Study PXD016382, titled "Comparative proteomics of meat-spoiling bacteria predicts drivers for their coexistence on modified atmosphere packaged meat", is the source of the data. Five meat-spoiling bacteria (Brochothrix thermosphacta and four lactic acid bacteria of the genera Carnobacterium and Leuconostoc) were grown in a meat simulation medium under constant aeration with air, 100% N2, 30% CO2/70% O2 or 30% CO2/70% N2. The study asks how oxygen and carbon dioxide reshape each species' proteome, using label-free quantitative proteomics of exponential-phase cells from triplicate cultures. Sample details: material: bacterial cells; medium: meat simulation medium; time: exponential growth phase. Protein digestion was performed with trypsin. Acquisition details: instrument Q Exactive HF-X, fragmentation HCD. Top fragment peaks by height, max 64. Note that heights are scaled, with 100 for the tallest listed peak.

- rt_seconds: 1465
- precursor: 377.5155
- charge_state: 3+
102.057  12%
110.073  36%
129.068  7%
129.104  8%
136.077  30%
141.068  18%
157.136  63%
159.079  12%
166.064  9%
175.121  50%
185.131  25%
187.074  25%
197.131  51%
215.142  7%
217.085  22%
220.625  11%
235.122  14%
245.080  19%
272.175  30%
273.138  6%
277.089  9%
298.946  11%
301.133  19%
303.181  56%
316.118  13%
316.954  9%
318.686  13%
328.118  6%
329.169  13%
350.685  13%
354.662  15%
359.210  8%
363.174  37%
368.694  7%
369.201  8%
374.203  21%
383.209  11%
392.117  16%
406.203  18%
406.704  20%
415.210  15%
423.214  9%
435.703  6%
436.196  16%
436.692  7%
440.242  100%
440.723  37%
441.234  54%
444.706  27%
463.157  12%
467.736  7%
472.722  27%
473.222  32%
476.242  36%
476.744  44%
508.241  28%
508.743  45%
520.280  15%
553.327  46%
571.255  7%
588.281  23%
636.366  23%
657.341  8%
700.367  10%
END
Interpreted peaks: 175.121 [y1]; 272.175 [y2]; 359.210 [y3]; 588.281 [y5]; 363.174 [y6^2]; 444.706 [y7^2]; 406.203 [b3]; 571.255 [y5-17]; 354.662 [y6-17^2]; 435.703 [y7-18^2]; 436.196 [y7-17^2]; 102.057 [a1]; 215.142 [a2]; 110.073 [immonium H]; 136.077 [immonium Y]
Match: ELYHDNSPR (confidence 90%)
PTMs: none
Elemental formula: C48H71N15O17
Share of listed intensity explained: 23%
From protein: DUF4097 family beta strand repeat protein (C122C_0856, A0A9Q3SYB7)
Location: 121-129
Species: Leuconostoc gasicomitatum
Measured neutral mass: 1129.525 Da
Residues whose order the peaks leave open: E1-L2, D5-N6